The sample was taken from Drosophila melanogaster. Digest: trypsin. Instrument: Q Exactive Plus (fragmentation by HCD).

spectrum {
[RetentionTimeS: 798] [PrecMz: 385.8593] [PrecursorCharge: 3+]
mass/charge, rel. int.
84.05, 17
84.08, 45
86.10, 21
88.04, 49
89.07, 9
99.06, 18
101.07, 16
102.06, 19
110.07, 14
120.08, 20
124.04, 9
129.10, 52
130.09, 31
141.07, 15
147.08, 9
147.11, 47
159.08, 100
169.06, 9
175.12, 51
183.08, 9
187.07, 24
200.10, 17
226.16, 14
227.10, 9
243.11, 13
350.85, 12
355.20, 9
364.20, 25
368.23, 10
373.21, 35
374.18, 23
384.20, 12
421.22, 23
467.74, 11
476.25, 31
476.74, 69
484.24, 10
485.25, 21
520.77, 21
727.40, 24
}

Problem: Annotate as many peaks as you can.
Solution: imm. E-H2O 84.05, imm. K-NH3 84.08, a1 88.04, imm. Q 101.07, imm. E 102.06, y1-H2O 129.10, y1-NH3 130.09, y1 147.11, a2 159.08, b2-H2O 169.06, b2 187.07, AQ internal 200.10, PK internal 226.16, EP internal 227.10, QN internal 243.11, y3-H2O 355.20, y6^2 364.20, y3 373.21, y7^2 421.22, y8-H2O^2 476.25, y8-NH3^2 476.74, y4-H2O 484.24, y8^2 485.25, y9^2 520.77, y6 727.40

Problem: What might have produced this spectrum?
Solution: DAQNPKEPEK, 99%

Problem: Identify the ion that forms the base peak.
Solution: m/z 159.08 represents a2, namely the first 2 residues (DA), charge 1+, minus CO.